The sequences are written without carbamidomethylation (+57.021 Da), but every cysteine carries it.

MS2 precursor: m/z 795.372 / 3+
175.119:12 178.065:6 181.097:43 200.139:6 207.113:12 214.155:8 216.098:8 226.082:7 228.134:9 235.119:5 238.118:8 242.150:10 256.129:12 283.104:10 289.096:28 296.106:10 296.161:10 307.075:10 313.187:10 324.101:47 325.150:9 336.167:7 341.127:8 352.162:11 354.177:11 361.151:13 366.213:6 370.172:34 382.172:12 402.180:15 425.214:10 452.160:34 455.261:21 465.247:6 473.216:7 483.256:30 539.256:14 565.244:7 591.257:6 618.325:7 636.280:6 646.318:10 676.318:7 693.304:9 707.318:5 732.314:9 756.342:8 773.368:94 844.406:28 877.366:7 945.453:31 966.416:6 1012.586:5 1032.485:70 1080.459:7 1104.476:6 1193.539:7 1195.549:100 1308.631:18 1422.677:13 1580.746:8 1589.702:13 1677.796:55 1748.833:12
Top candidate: YCQLAAPGTNIYSTAPHNSYR [99%]
Theoretical neutral mass: 2383.1015 Da; Share of listed intensity explained: 74%; Neutral mass: 2383.094 Da
Peaks accounted for:
175.119 12 y1
178.065 6 ?
181.097 43 ?
200.139 6 internal-NI-CO
207.113 12 ?
214.155 8 internal-QL-CO
216.098 8 internal-TN
226.082 7 ?
228.134 9 internal-NI
235.119 5 internal-PH
238.118 8 internal-PGT-H2O
242.150 10 internal-QL
256.129 12 internal-PGT
283.104 10 ?
289.096 28 internal-CQ
296.106 10 a2
296.161 10 ?
307.075 10 ?
313.187 10 internal-QLA
324.101 47 b2
325.150 9 ?
336.167 7 ?
341.127 8 ?
352.162 11 ?
354.177 11 ?
361.151 13 ?
366.213 6 ?
370.172 34 internal-PGTN
382.172 12 ?
402.180 15 internal-CQL
425.214 10 y3
452.160 34 b3
455.261 21 ?
465.247 6 ?
473.216 7 internal-CQLA
483.256 30 internal-PGTNI
539.256 14 y4
565.244 7 b4
591.257 6 ?
618.325 7 ?
636.280 6 b5
646.318 10 internal-PGTNIY
676.318 7 y5
693.304 9 ?
707.318 5 b6
732.314 9 ?
756.342 8 y6-NH3
773.368 94 y6
844.406 28 y7
877.366 7 ?
945.453 31 y8
966.416 6 ?
1012.586 5 ?
1032.485 70 y9
1080.459 7 ?
1104.476 6 ?
1193.539 7 ?
1195.549 100 y10
1308.631 18 y11
1422.677 13 y12
1580.746 8 y14
1589.702 13 ?
1677.796 55 y15
1748.833 12 y16

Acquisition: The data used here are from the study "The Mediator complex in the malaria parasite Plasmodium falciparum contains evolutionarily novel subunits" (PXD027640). Sample source (organism): Plasmodium falciparum 3D7. Recorded for this sample: strain: 3D7; genotype: PfMed31 HA-tagged; treatment: bait: PfMed31-HA. Proteolysis: trypsin. Run on Q Exactive.